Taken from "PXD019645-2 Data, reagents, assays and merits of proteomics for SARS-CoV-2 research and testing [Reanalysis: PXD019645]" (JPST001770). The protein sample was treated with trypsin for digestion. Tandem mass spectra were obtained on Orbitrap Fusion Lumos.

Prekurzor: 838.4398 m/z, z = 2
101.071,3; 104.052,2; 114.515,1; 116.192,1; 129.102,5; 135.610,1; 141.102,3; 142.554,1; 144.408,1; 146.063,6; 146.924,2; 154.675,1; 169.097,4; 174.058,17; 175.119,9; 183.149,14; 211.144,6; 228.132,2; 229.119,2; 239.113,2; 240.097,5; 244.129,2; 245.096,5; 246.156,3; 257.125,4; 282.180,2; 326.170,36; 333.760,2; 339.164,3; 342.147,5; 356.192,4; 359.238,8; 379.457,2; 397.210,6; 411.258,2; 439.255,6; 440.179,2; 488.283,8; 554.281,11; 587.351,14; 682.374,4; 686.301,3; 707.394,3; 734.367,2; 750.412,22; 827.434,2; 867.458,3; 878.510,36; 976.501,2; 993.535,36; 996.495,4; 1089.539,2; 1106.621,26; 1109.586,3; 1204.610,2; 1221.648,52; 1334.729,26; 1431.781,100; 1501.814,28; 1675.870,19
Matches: {"[+42.0106]-MAPLDLDKYVEIAR": "very strong"}
Modified residues: acetylation on the N-terminus | Formula: C75H122N18O23S | Monoisotopic mass: 1674.8651 Da | Matched intensity: 84% | Backbone bonds with an ion: 13 of 13 | Stretches of unproven order: none
Fragment assignments: imm(M) at 104.052, int. AP-CO at 141.102, a1 at 146.063, int. AP at 169.097, b1 at 174.058, y1 at 175.119, int. PL-CO at 183.149, int. PL at 211.144, int. LD at 229.119, int. DK at 244.129, b2 at 245.096, y2 at 246.156, int. APL at 282.180, int. PLD at 326.170, b3 at 342.147, y3 at 359.238, int. APLD at 397.210, int. PLDL at 439.255, y4 at 488.283, int. PLDLD at 554.281, y5 at 587.351, int. PLDLDK at 682.374, y12-H2O^2+ at 707.394, y6 at 750.412, y7 at 878.510, y8-NH3 at 976.501, y8 at 993.535, y9 at 1106.621, y10-NH3 at 1204.610, y10 at 1221.648, y11 at 1334.729, y12 at 1431.781, parent at 1675.870